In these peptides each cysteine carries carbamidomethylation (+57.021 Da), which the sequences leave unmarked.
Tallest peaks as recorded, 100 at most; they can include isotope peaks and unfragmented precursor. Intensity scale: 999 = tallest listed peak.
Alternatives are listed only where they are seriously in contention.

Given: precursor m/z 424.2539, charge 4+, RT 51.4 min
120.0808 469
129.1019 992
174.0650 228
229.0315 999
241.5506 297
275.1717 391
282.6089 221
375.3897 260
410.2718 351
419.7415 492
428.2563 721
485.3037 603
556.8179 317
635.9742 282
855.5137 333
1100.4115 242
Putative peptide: KLRETLNISGPPLKAG [90%]
Share of listed intensity explained: 40%
Protein match: Cytosol aminopeptidase (LAP3, P28838)
Residues: 66-81
Ions assigned: 428.2563 (b7++) | 485.3037 (y5) | 419.7415 (b7-NH3++) | 275.1717 (y3) | 855.5137 (b7) | 556.8179 (b10++)

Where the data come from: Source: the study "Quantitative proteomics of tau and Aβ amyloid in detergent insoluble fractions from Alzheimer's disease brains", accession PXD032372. Sample origin: Homo sapiens. The sample: material: frontal cortex; clinical group: Alzheimer's disease. Proteins were subjected to digestion with Lys-N. Note that the data were acquired on Orbitrap Eclipse with HCD fragmentation.